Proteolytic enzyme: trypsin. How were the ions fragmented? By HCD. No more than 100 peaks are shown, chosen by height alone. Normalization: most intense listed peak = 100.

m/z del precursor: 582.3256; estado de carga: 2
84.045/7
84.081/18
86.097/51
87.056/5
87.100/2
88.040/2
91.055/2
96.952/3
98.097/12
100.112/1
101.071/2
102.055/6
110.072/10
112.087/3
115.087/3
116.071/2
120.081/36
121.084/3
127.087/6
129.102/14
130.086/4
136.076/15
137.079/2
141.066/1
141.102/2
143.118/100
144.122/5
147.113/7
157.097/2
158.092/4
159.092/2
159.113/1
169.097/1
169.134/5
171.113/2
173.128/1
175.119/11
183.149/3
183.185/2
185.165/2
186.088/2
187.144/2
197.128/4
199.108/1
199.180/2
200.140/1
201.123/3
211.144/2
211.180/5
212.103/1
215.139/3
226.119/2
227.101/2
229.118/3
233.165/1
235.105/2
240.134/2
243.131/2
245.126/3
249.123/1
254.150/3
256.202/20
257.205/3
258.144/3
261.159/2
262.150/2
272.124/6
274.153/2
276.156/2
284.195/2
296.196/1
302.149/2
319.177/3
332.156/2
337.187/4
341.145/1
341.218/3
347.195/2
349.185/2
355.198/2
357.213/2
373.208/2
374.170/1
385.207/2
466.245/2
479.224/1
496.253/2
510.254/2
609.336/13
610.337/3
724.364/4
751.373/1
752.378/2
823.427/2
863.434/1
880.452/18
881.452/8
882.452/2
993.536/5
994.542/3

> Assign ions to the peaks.
86.097 imm. L/I, 87.100 imm. L/I M+1, 88.040 imm. D, 112.087 imm. R-NH3, 120.081 imm. F, 121.084 imm. F M+1, 129.102 int(GV-CO), 143.118 a1, 144.122 a1 M+1, 157.097 int(GV), 158.092 y1-NH3, 171.113 b1, 175.119 y1, 201.123 int(DL-CO), 229.118 int(DL), 233.165 int(LF-CO), 245.126 y2-NH3, 256.202 a2, 257.205 a2 M+1, 261.159 int(LF), 262.150 y2, 272.124 int(GVD), 284.195 b2, 332.156 y3-NH3, 341.218 b3, 349.185 y3, 385.207 int(IGVD), 479.224 y4-NH3, 496.253 y4, 609.336 y5, 610.337 y5 M+1, 724.364 y6, 823.427 y7, 863.434 y8-NH3, 880.452 y8, 881.452 y8 M+1, 882.452 y8 M+2, 993.536 y9, 994.542 y9 M+1

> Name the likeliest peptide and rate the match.
(cam)-IIGVDLFSSR
Conf.: 90%

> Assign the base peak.
Peak m/z 143.118 -> a1: the first residue (I), charge 1+, minus CO.